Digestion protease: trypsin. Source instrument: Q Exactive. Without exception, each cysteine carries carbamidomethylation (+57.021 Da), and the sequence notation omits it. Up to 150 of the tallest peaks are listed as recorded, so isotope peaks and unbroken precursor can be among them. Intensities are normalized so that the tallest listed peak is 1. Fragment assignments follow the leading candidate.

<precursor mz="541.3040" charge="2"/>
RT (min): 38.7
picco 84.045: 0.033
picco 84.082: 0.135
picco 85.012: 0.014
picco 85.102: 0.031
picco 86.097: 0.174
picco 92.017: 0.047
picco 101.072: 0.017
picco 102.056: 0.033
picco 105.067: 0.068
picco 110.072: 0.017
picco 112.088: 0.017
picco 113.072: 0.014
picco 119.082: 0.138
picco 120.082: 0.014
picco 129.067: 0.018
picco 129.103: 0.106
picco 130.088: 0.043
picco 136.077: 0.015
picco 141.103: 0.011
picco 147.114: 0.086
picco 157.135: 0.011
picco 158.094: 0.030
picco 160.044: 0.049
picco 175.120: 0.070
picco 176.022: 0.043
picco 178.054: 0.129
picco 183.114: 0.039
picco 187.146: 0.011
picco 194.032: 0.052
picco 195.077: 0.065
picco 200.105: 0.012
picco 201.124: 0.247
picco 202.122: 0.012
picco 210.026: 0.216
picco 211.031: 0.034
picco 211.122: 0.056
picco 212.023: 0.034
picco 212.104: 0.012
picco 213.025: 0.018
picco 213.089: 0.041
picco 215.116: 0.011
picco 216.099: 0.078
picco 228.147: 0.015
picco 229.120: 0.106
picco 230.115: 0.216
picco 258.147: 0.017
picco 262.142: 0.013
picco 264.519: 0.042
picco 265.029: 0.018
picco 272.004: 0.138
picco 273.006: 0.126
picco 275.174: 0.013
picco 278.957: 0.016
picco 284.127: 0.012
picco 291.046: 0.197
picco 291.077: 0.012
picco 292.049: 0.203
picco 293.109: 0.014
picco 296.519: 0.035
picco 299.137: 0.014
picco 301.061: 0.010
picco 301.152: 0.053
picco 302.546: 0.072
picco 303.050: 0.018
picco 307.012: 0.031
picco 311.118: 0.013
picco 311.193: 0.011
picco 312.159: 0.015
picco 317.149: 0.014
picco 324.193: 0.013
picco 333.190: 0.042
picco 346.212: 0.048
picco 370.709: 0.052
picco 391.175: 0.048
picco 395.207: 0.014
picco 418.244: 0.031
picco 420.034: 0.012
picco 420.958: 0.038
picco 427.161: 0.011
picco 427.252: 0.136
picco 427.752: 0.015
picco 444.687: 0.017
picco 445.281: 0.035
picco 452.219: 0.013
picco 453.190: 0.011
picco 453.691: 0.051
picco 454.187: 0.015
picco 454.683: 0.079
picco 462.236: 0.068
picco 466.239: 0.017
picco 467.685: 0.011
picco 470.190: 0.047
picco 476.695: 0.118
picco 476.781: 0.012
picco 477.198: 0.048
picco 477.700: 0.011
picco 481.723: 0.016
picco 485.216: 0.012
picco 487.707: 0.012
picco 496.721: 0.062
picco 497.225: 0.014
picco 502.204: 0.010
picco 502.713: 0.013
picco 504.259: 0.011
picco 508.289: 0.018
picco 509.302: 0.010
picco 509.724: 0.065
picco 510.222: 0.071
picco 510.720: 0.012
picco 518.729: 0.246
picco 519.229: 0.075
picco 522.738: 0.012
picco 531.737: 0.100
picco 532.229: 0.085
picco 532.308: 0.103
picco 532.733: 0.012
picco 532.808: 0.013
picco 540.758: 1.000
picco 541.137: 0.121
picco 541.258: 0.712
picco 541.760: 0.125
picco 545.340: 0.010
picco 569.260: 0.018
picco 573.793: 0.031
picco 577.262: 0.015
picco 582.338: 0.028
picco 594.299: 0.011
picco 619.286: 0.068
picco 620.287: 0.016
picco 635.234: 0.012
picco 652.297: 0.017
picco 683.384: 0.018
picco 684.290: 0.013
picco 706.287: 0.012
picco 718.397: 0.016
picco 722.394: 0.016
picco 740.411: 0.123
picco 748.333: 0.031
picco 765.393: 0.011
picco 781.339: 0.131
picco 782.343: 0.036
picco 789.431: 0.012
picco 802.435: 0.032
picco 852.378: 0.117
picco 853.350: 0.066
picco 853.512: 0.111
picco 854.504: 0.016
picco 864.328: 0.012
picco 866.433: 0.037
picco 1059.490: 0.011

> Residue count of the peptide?
It contains 10 residues.

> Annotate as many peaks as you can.
| m/z | ion |
|---|---|
| 201.124 | a2 |
| 86.097 | Imm-L/I |
| 427.252 | y8 2+ |
| 84.082 | Imm-K-NH3 |
| 740.411 | y7 |
| 229.120 | b2 |
| 129.103 | y1-H2O |
| 532.308 | precursor-H2O 2+ |
| 147.114 | y1 |
| 370.709 | y7 2+ |
| 346.212 | y3 |
| 130.088 | y1-NH3 |
| 333.190 | y6-H2O 2+ |
| 445.281 | y4 |
| 84.045 | Imm-E-H2O |
| 102.056 | a1 |
| 418.244 | y8-H2O 2+ |
| 582.338 | y5 |
| 683.384 | y6 |
| 101.072 | Imm-Q |
| 258.147 | y2-NH3 |
| 110.072 | Imm-H |
| 718.397 | b7-H2O |
| 722.394 | y7-H2O |
| 427.752 | y8 2+ M+1 |
| 395.207 | internal GTHV |
| 532.808 | precursor-H2O 2+ M+1 |
| 324.193 | b3-H2O |
| 275.174 | y2 |
| 789.431 | b8-H2O |
| 476.781 | y9 2+ |

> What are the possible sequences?
EVLGTHVAQK
P(correct): 99%